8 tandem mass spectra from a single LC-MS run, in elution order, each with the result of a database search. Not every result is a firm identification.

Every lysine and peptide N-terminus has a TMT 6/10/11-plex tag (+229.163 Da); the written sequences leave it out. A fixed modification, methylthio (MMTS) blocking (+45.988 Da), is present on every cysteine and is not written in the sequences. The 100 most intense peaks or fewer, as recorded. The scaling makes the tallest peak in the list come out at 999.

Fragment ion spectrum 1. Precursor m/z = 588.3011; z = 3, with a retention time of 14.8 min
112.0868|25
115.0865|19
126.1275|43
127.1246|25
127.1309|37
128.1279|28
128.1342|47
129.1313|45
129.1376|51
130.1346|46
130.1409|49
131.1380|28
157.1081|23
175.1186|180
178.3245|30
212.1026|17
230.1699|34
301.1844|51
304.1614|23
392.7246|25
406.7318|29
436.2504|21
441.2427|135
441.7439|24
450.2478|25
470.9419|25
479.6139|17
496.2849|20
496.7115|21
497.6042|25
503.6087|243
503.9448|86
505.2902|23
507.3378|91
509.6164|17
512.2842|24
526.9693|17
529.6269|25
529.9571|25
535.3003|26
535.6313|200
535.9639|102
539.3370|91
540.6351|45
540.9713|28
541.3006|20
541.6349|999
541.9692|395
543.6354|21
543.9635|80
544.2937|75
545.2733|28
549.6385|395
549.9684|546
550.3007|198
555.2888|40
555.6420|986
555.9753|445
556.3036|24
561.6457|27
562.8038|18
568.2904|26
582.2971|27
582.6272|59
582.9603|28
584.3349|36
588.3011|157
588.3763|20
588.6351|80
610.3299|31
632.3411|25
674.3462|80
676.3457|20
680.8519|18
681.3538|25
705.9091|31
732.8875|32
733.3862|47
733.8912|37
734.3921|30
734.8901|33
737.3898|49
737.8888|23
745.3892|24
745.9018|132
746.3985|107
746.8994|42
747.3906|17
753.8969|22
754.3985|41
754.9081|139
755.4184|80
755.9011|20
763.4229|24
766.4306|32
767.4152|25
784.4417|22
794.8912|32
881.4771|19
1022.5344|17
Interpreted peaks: 175.1186 (y1 +R) | 784.4417 (y6) | 392.7246 (y6²⁺) | 301.1844 (b4²⁺) | 406.7318 (b6²⁺ +PN) | 794.8912 (b12²⁺) | 157.1081 (y1-H2O) | 766.4306 (y6-H2O) | 767.4152 (y6-NH3) | 584.3349 (b4-NH3) | 881.4771 (b7-H3PO4) | 441.2427 (b7-H3PO4²⁺) | 745.9018 (b12-H3PO4²⁺) | 555.6420 (precursor-H3PO4³⁺) | 582.2971 (precursor-H2O³⁺) | 582.6272 (precursor-NH3³⁺) | 588.3011 (precursor³⁺) | 610.3299 (int PQRLD) | 112.0868 (imm. R-NH3) | 230.1699 (cleaved tag) | 126.1275 (reporter ion) | 127.1246 (reporter ion) | 127.1309 (reporter ion) | 128.1279 (reporter ion) | 128.1342 (reporter ion) | 129.1313 (reporter ion) | 129.1376 (reporter ion) | 130.1346 (reporter ion) | 130.1409 (reporter ion) | 131.1380 (reporter ion) | 441.7439 (b7-H3PO4²⁺ 13C) | 555.9753 (precursor-H3PO4³⁺ 13C) | 582.9603 (precursor-NH3³⁺ 13C) | 588.6351 (precursor³⁺ 13C) | 746.3985 (b12-H3PO4²⁺ 13C) | 746.8994 (b12-H3PO4²⁺ 13C2)
Assignment: GTGRPNS[Phospho]PQRLDR [0.99]

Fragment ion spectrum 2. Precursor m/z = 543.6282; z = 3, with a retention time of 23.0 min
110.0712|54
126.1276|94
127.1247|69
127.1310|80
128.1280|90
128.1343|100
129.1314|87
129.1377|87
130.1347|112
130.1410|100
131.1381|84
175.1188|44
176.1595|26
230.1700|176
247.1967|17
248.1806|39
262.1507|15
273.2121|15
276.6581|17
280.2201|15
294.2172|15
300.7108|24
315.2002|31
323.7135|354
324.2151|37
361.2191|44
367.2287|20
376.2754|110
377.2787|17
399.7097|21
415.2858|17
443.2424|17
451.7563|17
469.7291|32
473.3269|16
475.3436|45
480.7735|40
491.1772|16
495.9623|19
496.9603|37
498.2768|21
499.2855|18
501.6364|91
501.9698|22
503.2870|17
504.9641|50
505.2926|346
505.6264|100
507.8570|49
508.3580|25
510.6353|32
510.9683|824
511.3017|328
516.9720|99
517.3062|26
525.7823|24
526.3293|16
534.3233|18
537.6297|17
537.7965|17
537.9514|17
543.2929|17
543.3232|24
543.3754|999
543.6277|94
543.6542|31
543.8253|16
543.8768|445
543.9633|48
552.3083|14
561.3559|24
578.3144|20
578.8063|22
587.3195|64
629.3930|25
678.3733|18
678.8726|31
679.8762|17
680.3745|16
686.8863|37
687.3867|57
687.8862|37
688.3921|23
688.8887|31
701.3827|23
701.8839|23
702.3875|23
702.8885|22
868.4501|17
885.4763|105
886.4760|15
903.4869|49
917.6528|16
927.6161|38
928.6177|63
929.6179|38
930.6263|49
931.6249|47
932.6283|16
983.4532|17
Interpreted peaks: 376.2754 (y1 +K) | 323.7135 (y3²⁺ +NR) | 503.2870 (y6²⁺ +FPD) | 983.4532 (b6) | 629.3930 (y3-NH3) | 315.2002 (y3-NH3²⁺) | 537.7965 (y7-H3PO4²⁺) | 526.3293 (b3-H3PO4) | 885.4763 (b6-H3PO4) | 443.2424 (b6-H3PO4²⁺) | 578.3144 (b8-H3PO4²⁺) | 273.2121 (a1) | 510.9683 (precursor-H3PO4³⁺) | 537.9514 (precursor-NH3³⁺) | 543.6277 (precursor³⁺) | 230.1700 (cleaved tag) | 126.1276 (reporter ion) | 127.1247 (reporter ion) | 127.1310 (reporter ion) | 128.1280 (reporter ion) | 128.1343 (reporter ion) | 129.1314 (reporter ion) | 129.1377 (reporter ion) | 130.1347 (reporter ion) | 130.1410 (reporter ion) | 131.1381 (reporter ion) | 324.2151 (y3²⁺ 13C) | 377.2787 (y1 13C) | 511.3017 (precursor-H3PO4³⁺ 13C) | 886.4760 (b6-H3PO4 13C)
Assignment: ARS[Phospho]FPDNRK [0.90]

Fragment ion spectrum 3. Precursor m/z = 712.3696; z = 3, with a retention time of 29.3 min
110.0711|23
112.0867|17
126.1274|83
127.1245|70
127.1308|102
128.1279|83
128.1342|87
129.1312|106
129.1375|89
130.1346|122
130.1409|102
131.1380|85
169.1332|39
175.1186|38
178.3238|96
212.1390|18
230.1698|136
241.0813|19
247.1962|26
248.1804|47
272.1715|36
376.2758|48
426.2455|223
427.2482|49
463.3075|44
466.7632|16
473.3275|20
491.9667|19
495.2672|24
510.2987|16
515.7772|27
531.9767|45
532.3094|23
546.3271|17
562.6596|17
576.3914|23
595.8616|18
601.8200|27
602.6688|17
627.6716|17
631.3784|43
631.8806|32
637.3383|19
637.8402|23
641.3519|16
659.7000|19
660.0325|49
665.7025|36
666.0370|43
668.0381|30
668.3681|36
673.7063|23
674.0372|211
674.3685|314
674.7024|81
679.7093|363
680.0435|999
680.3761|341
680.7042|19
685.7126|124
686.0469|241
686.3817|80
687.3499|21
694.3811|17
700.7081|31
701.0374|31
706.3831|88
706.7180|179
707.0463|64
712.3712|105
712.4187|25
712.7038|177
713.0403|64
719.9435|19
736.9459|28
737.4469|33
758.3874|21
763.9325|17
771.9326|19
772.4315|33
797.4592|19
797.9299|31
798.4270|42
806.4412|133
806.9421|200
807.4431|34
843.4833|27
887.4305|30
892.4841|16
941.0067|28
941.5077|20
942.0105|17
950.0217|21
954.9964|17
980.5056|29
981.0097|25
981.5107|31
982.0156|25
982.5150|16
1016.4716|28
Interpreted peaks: 175.1186 (y1 +R) | 272.1715 (y2 +P) | 426.2455 (y4 +PG) | 515.7772 (b9²⁺) | 601.8200 (b11²⁺ +TA) | 637.3383 (b12²⁺ +A) | 771.9326 (b14²⁺ +LR) | 495.2672 (y5-H3PO4) | 641.3519 (b4-H2O) | 806.4412 (b15-H3PO4²⁺) | 679.7093 (precursor-H3PO4³⁺) | 712.3712 (precursor³⁺) | 112.0867 (imm. R-NH3) | 230.1698 (cleaved tag) | 126.1274 (reporter ion) | 127.1245 (reporter ion) | 127.1308 (reporter ion) | 128.1279 (reporter ion) | 128.1342 (reporter ion) | 129.1312 (reporter ion) | 129.1375 (reporter ion) | 130.1346 (reporter ion) | 130.1409 (reporter ion) | 131.1380 (reporter ion) | 427.2482 (y4 13C) | 637.8402 (b12²⁺ 13C) | 712.7038 (precursor³⁺ 13C) | 713.0403 (precursor³⁺ 13C2) | 772.4315 (b14²⁺ 13C) | 806.9421 (b15-H3PO4²⁺ 13C) | 807.4431 (b15-H3PO4²⁺ 13C2)
Assignment: GRSEAAASATAALRS[Phospho]PGPR [0.99]
Probable co-eluting peptide: QAEEAEEQSNTNLSK [z=3] - 376.2758 (y1) | 463.3075 (y2) | 576.3914 (y3) | 687.3499 (b4) | 758.3874 (b5) | 887.4305 (b6) | 1016.4716 (b7)

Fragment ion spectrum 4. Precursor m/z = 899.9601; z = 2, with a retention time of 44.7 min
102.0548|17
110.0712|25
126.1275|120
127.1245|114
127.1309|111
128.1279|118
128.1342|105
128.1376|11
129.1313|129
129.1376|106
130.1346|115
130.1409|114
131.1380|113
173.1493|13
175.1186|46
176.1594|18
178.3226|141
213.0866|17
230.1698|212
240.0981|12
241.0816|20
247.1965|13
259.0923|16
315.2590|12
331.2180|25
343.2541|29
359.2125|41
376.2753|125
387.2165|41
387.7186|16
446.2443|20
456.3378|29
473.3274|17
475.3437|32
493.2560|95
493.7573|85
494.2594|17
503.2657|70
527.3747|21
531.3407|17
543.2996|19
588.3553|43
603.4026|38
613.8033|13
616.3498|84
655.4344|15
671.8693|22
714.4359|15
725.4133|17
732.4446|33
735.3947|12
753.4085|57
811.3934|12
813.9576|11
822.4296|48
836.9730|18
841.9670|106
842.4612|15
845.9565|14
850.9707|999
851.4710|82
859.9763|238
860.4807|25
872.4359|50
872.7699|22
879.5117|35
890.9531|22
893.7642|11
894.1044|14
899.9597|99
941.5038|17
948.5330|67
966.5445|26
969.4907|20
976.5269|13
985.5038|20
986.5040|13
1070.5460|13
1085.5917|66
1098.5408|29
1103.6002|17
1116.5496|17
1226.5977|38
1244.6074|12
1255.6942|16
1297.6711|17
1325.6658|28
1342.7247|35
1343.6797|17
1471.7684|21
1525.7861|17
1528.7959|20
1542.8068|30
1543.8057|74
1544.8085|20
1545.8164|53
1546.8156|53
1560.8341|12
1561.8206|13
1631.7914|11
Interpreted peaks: 376.2753 (y1 +K) | 475.3437 (y2 +V) | 603.4026 (y3 +Q) | 732.4446 (y4 +E) | 879.5117 (y5 +F) | 359.2125 (b1 +E) | 446.2443 (b2 +S) | 503.2657 (b3 +G) | 616.3498 (b4 +L) | 753.4085 (b5 +H) | 714.4359 (y4-H2O) | 948.5330 (y6-H3PO4) | 1085.5917 (y7-H3PO4) | 543.2996 (y7-H3PO4²⁺) | 1255.6942 (y9-H3PO4) | 1342.7247 (y10-H3PO4) | 671.8693 (y10-H3PO4²⁺) | 735.3947 (b5-H2O) | 822.4296 (b6-H3PO4) | 969.4907 (b7-H3PO4) | 1098.5408 (b8-H3PO4) | 1226.5977 (b9-H3PO4) | 613.8033 (b9-H3PO4²⁺) | 1325.6658 (b10-H3PO4) | 331.2180 (a1) | 588.3553 (a4) | 725.4133 (a5) | 850.9707 (precursor-H3PO4²⁺) | 890.9531 (precursor-H2O²⁺) | 899.9597 (precursor²⁺) | 102.0548 (imm. E) | 110.0712 (imm. H) | 230.1698 (cleaved tag) | 126.1275 (reporter ion) | 127.1245 (reporter ion) | 127.1309 (reporter ion) | 128.1279 (reporter ion) | 128.1342 (reporter ion) | 128.1376 (reporter ion) | 129.1313 (reporter ion) | 129.1376 (reporter ion) | 130.1346 (reporter ion) | 130.1409 (reporter ion) | 131.1380 (reporter ion) | 851.4710 (precursor-H3PO4²⁺ 13C)
Assignment: ESGLHS[Phospho]FEQVK [0.99]

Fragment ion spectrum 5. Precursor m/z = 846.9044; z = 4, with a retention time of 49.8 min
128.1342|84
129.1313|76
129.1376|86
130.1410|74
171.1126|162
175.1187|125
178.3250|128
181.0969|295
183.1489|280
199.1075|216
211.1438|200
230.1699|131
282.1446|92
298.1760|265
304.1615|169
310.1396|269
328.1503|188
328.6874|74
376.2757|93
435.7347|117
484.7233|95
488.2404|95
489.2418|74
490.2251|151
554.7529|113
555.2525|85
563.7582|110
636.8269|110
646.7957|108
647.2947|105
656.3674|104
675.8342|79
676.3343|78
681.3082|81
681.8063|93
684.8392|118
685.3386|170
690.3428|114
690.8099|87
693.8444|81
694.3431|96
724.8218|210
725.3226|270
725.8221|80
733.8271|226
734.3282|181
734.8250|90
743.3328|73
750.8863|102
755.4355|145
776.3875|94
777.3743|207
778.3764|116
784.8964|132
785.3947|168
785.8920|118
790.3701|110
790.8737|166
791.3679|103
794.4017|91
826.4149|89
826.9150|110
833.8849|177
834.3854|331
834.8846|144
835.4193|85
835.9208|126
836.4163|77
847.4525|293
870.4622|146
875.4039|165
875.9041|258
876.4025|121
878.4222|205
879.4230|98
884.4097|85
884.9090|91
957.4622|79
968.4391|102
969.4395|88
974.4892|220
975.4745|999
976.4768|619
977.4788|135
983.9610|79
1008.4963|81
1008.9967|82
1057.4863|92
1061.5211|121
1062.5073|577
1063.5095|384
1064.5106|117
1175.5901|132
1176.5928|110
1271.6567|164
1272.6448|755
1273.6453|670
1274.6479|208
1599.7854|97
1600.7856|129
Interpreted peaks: 175.1187 (y1 +R) | 304.1615 (y2 +E) | 490.2251 (y4 +GE) | 690.3428 (y6 +SL) | 777.3743 (y7 +S) | 878.4222 (y8 +T) | 975.4745 (y9 +P) | 488.2404 (y9²⁺) | 1062.5073 (y10 +S) | 1175.5901 (y11 +L) | 1272.6448 (y12 +P) | 636.8269 (y12²⁺) | 1599.7854 (y15 +PTE) | 968.4391 (b6) | 484.7233 (b6²⁺) | 563.7582 (b8²⁺ +TG) | 957.4622 (y9-H2O) | 656.3674 (b4-H3PO4) | 328.6874 (b4-H3PO4²⁺) | 755.4355 (b5-H3PO4) | 870.4622 (b6-H3PO4) | 435.7347 (b6-H3PO4²⁺) | 554.7529 (b8-H2O²⁺) | 646.7957 (b10-H2O²⁺) | 690.8099 (b11-NH3²⁺) | 693.8444 (b12-H3PO4²⁺) | 733.8271 (b12-H2O²⁺) | 790.3701 (b13-H2O²⁺) | 833.8849 (b14-H2O²⁺) | 834.3854 (b14-NH3²⁺) | 884.4097 (b15-H2O²⁺) | 171.1126 (int LG) | 181.0969 (int TP-H2O) | 183.1489 (int PL-CO) | 199.1075 (int TP) | 211.1438 (int PL) | 298.1760 (int PLS) | 310.1396 (int PTE-H2O) | 328.1503 (int PTE) | 230.1699 (cleaved tag) | 128.1342 (reporter ion) | 129.1313 (reporter ion) | 129.1376 (reporter ion) | 130.1410 (reporter ion) | 555.2525 (b8-H2O²⁺ 13C) | 647.2947 (b10-H2O²⁺ 13C) | 694.3431 (b12-H3PO4²⁺ 13C) | 734.3282 (b12-H2O²⁺ 13C) | 734.8250 (b12-H2O²⁺ 13C2) | 778.3764 (y7 13C) | 790.8737 (b13-H2O²⁺ 13C) | 834.8846 (b14-NH3²⁺ 13C) | 879.4230 (y8 13C) | 884.9090 (b15-H2O²⁺ 13C) | 969.4395 (b6 13C) | 976.4768 (y9 13C) | 977.4788 (y9 13C2) | 1063.5095 (y10 13C) | 1064.5106 (y10 13C2) | 1176.5928 (y11 13C) | 1273.6453 (y12 13C) | 1274.6479 (y12 13C2) | 1600.7856 (y15 13C)
Assignment: RSNS[Phospho]VDTGPSSSLSTPTEPLSPTSSLGEER [0.60] / RS[Phospho]NSVDTGPSSSLSTPTEPLSPTSSLGEER [0.35]
Same sequence; the site is what is uncertain.

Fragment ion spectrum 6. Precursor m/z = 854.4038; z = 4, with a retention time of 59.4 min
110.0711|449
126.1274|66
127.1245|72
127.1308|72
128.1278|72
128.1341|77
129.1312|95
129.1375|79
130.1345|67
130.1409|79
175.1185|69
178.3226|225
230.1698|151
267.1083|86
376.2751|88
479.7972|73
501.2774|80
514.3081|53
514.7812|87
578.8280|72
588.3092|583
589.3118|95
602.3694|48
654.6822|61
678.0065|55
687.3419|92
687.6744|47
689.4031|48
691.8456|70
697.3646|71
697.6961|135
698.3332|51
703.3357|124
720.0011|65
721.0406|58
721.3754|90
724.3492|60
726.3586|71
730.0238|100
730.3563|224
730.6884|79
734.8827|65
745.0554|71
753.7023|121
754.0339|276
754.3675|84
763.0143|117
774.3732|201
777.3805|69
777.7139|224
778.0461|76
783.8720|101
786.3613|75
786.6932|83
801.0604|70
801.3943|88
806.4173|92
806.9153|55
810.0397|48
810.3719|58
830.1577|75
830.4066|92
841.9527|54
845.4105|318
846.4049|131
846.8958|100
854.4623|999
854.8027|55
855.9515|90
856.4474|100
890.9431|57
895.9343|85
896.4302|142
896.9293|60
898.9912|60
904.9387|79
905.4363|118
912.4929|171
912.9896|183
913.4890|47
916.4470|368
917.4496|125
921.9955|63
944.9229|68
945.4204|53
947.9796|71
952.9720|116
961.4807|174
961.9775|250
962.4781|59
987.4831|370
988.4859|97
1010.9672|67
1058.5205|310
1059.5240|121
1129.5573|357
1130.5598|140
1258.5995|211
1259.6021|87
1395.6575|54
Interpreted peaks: 175.1185 (y1 +R) | 501.2774 (y5) | 588.3092 (y6 +S) | 703.3357 (y7 +D) | 774.3732 (y8 +A) | 845.4105 (y9 +A) | 916.4470 (y10 +A) | 987.4831 (y11 +A) | 1058.5205 (y12 +A) | 1129.5573 (y13 +A) | 1258.5995 (y14 +E) | 1395.6575 (y15 +H) | 698.3332 (y15²⁺) | 602.3694 (b4) | 689.4031 (b5 +S) | 479.7972 (b7²⁺ +LR) | 691.8456 (b10²⁺ +S[Phospho]EQ) | 786.3613 (b19³⁺) | 810.0397 (b20³⁺ +A) | 514.3081 (b8-H3PO4²⁺) | 578.8280 (b9-H3PO4²⁺) | 726.3586 (b11-H3PO4²⁺) | 904.9387 (b15-H3PO4²⁺) | 944.9229 (b15-H2O²⁺) | 961.4807 (b16-H3PO4²⁺) | 267.1083 (int HE) | 110.0711 (imm. H) | 230.1698 (cleaved tag) | 126.1274 (reporter ion) | 127.1245 (reporter ion) | 127.1308 (reporter ion) | 128.1278 (reporter ion) | 128.1341 (reporter ion) | 129.1312 (reporter ion) | 129.1375 (reporter ion) | 130.1345 (reporter ion) | 130.1409 (reporter ion) | 589.3118 (y6 13C) | 786.6932 (b19³⁺ 13C) | 810.3719 (b20³⁺ 13C) | 905.4363 (b15-H3PO4²⁺ 13C) | 917.4496 (y10 13C) | 945.4204 (b15-H2O²⁺ 13C) | 961.9775 (b16-H3PO4²⁺ 13C) | 962.4781 (b16-H3PO4²⁺ 13C2) | 988.4859 (y11 13C) | 1059.5240 (y12 13C) | 1130.5598 (y13 13C) | 1259.6021 (y14 13C)
Assignment: TSLASLRS[Phospho]EQS[Phospho]NGSVLHEAAAAAADSPAGTR [0.85] / TSLASLRS[Phospho]EQSNGS[Phospho]VLHEAAAAAADSPAGTR [0.15]
Same sequence; the site is what is uncertain.

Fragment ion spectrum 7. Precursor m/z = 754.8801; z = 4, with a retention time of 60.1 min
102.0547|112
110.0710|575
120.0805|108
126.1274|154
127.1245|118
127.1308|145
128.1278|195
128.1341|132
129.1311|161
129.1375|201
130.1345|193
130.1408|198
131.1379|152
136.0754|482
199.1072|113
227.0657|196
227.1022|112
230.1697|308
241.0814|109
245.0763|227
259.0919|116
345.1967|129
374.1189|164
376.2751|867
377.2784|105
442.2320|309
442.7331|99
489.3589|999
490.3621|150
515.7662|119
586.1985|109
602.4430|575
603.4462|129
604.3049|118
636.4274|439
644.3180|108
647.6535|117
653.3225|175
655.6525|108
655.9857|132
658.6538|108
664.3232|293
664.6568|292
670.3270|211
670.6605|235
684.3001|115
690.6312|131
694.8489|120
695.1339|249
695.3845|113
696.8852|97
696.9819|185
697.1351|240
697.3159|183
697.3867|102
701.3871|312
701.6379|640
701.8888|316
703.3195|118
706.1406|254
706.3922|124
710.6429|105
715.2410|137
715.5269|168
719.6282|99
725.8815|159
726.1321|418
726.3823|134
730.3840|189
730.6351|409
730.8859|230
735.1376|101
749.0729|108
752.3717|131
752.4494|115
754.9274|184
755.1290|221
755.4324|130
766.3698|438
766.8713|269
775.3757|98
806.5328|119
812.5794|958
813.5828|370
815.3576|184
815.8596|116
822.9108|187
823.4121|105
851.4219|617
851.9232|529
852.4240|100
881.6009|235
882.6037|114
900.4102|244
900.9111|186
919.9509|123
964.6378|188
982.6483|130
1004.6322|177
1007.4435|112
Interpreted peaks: 376.2751 (y1 +K) | 489.3589 (y2 +L) | 602.4430 (y3 +L) | 715.5269 (y4 +L) | 812.5794 (y5 +P) | 345.1967 (b1 +D) | 815.3576 (b12²⁺) | 900.4102 (b14²⁺ +LG) | 881.6009 (y6-H3PO4) | 982.6483 (y7-H3PO4) | 442.2320 (b6-H3PO4²⁺) | 515.7662 (b7-H3PO4²⁺) | 653.3225 (b10-H3PO4²⁺) | 766.3698 (b12-H3PO4²⁺) | 822.9108 (b13-H3PO4²⁺) | 851.4219 (b14-H3PO4²⁺) | 919.9509 (b15-H3PO4²⁺) | 730.3840 (precursor-H3PO4⁴⁺) | 102.0547 (imm. E) | 110.0710 (imm. H) | 120.0805 (imm. F) | 230.1697 (cleaved tag) | 126.1274 (reporter ion) | 127.1245 (reporter ion) | 127.1308 (reporter ion) | 128.1278 (reporter ion) | 128.1341 (reporter ion) | 129.1311 (reporter ion) | 129.1375 (reporter ion) | 130.1345 (reporter ion) | 130.1408 (reporter ion) | 131.1379 (reporter ion) | 377.2784 (y1 13C) | 442.7331 (b6-H3PO4²⁺ 13C) | 490.3621 (y2 13C) | 603.4462 (y3 13C) | 730.6351 (precursor-H3PO4⁴⁺ 13C) | 730.8859 (precursor-H3PO4⁴⁺ 13C2) | 766.8713 (b12-H3PO4²⁺ 13C) | 813.5828 (y5 13C) | 815.8596 (b12²⁺ 13C) | 823.4121 (b13-H3PO4²⁺ 13C) | 851.9232 (b14-H3PO4²⁺ 13C) | 852.4240 (b14-H3PO4²⁺ 13C2) | 882.6037 (y6-H3PO4 13C) | 900.9111 (b14²⁺ 13C)
Assignment: DQQRGS[Phospho]FSSTPELGHTS[Phospho]PLLLK [0.95]

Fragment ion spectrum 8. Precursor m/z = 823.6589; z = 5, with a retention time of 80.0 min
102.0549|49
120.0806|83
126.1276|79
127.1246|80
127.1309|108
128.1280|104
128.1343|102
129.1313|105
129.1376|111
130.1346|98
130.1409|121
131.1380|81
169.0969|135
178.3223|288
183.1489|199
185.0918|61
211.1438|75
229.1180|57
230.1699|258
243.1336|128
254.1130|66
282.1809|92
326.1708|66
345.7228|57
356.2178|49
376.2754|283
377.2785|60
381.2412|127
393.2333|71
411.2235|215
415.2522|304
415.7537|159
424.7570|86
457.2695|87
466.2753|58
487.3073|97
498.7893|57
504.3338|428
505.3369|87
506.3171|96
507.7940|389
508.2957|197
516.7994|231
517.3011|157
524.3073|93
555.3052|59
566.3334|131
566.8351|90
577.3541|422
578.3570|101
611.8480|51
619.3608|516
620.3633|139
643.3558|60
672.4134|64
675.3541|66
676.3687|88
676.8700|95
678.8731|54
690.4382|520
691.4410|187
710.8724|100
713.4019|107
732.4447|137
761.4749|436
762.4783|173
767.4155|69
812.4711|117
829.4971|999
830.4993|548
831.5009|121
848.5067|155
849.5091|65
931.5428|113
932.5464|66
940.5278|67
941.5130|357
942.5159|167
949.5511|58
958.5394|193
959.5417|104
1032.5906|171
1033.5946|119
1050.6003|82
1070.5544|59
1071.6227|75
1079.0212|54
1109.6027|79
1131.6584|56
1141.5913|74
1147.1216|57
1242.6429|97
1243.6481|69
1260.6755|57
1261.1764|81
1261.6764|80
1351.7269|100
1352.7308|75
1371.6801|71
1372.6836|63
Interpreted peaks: 376.2754 (y1 +K) | 504.3338 (y2 +Q) | 619.3608 (y3 +D) | 732.4447 (y4 +I) | 829.4971 (y5 +P) | 415.2522 (y5²⁺) | 958.5394 (y6 +E) | 1071.6227 (y7 +L) | 393.2333 (b1 +Y) | 506.3171 (b2 +I) | 577.3541 (b3 +A) | 690.4382 (b4 +I) | 761.4749 (b5 +A) | 848.5067 (b6 +S) | 949.5511 (b7 +T) | 1050.6003 (b8 +T) | 1260.6755 (b19²⁺) | 487.3073 (y2-NH3) | 812.4711 (y5-NH3) | 940.5278 (y6-H2O) | 941.5130 (y6-NH3) | 931.5428 (b7-H2O) | 1032.5906 (b8-H2O) | 1131.6584 (b9-H2O) | 169.0969 (int PA) | 183.1489 (int PI-CO) | 211.1438 (int PI) | 229.1180 (int VE) | 243.1336 (int LE) | 282.1809 (int PAL) | 326.1708 (int VEP) | 356.2178 (int LEL) | 411.2235 (int EPAL) | 524.3073 (int PALEL) | 713.4019 (int EPEK) | 102.0549 (imm. E) | 230.1699 (cleaved tag) | 126.1276 (reporter ion) | 127.1246 (reporter ion) | 127.1309 (reporter ion) | 128.1280 (reporter ion) | 128.1343 (reporter ion) | 129.1313 (reporter ion) | 129.1376 (reporter ion) | 130.1346 (reporter ion) | 130.1409 (reporter ion) | 131.1380 (reporter ion) | 377.2785 (y1 13C) | 415.7537 (y5²⁺ 13C) | 505.3369 (y2 13C) | 578.3570 (b3 13C) | 620.3633 (y3 13C) | 691.4410 (b4 13C) | 762.4783 (b5 13C) | 830.4993 (y5 13C) | 831.5009 (y5 13C2) | 849.5091 (b6 13C) | 932.5464 (b7-H2O 13C) | 942.5159 (y6-NH3 13C) | 959.5417 (y6 13C) | 1033.5946 (b8-H2O 13C) | 1261.1764 (b19²⁺ 13C) | 1261.6764 (b19²⁺ 13C2)
Assignment: YIAIASTTVETAEPEKEVEPALELLEPIDQK [0.99]

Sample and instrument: The origin of the sample is Mus musculus. Experimental condition: strain: C57BL/6J; material: quadriceps muscle; extract: TiO2 phosphopeptide enrichment (acetyl-lysine flow-through); sex: female; mixed groups: young, aged, aged + Corylin, pooled reference. Digestion: trypsin. Instrument | Orbitrap Fusion Lumos.